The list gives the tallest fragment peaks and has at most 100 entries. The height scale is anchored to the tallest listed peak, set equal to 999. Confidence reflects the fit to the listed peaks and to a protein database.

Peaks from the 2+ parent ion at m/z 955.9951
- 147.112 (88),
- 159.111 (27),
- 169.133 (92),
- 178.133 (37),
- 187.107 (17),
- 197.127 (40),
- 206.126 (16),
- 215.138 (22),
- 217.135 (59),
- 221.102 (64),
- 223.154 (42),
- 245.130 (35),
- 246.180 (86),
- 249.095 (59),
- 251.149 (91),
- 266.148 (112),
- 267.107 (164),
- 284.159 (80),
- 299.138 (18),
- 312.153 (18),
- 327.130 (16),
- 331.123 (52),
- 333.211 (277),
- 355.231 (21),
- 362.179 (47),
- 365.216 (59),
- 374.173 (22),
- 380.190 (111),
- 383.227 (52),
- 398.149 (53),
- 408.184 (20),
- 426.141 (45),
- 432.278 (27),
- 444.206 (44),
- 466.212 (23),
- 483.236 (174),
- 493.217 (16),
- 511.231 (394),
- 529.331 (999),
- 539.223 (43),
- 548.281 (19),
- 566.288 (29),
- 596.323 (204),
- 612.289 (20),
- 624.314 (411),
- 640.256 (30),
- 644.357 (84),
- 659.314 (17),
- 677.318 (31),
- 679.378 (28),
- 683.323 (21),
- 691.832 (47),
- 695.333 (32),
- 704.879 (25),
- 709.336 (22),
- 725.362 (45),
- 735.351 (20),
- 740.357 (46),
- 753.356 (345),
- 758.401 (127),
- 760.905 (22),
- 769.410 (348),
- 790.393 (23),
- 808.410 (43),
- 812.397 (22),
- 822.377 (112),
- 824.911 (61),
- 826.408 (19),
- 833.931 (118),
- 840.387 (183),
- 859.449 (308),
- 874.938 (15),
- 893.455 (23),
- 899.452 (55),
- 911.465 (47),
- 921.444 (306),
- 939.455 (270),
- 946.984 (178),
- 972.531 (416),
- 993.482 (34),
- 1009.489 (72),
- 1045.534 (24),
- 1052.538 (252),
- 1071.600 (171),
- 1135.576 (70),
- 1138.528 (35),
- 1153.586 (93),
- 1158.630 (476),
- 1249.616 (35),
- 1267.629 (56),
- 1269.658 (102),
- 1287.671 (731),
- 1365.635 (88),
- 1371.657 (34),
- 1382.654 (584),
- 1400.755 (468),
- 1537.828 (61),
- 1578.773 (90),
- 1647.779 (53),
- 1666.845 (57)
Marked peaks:
- y(1) +K, 147.112
- y(2) +V, 246.180
- y(3) +S, 333.211
- y(4) +V, 432.278
- y(5) +P, 529.331
- y(6) +D, 644.357
- y(7) +N, 758.401
- y(8) +T, 859.449
- y(9) +L, 972.531
- y(10) +V, 1071.600
- y(11) +S, 1158.630
- y(12) +E, 1287.671
- y(13) +L, 1400.755
- y(14)^2+ +H, 769.410
- y(15) +E, 1666.845
- y(15)^2+, 833.931
- y(16)^2+ +M, 899.452
- b(2) +LM, 245.130
- b(3) +E, 374.173
- b(4) +H, 511.231
- b(5) +L, 624.314
- b(6) +E, 753.356
- b(7) +S, 840.387
- b(8) +V, 939.455
- b(9) +L, 1052.538
- b(10) +T, 1153.586
- b(11) +N, 1267.629
- b(12) +D, 1382.654
- b(12)^2+, 691.832
- b(13)^2+ +P, 740.357
- b(14) +V, 1578.773
- y(12)-H2O, 1269.658
- y(14)-NH3^2+, 760.905
- b(4)-H2O, 493.217
- b(6)-H2O, 735.351
- b(7)-H2O, 822.377
- b(8)-H2O, 921.444
- b(10)-H2O, 1135.576
- b(11)-H2O, 1249.616
- b(12)-NH3, 1365.635
- b(12)-NH3^2+, 683.323
- a(2), 217.135
- a(4), 483.236
- a(5), 596.323
- a(6), 725.362
- a(7), 812.397
- a(8), 911.465
- p-H2O^2+, 946.984
- SV-CO internal, 159.111
- PV-CO internal, 169.133
- SV internal, 187.107
- PV internal, 197.127
- LT internal, 215.138
- HL-CO internal, 223.154
- EH-H2O internal, 249.095
- HL internal, 251.149
- PVS-H2O internal, 266.148
- EH internal, 267.107
- PVS internal, 284.159
- DPV internal, 312.153
- NDP internal, 327.130
- TND internal, 331.123
- EHL-H2O internal, 362.179
- EHL internal, 380.190
- PVSV internal, 383.227
- MEH internal, 398.149
- LTND internal, 444.206
First choice: LMEHLESVLTNDPVSVK
Est. probability: 99%
Mods: none; Calculated mass: 1909.9819 Da; Mass error: -3.3 ppm; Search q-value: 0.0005

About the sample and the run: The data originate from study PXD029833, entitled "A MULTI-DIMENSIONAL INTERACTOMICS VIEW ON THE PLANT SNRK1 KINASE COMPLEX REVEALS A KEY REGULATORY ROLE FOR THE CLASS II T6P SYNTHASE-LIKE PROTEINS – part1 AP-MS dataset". The sample material stems from Arabidopsis thaliana. Protease for the digest: trypsin.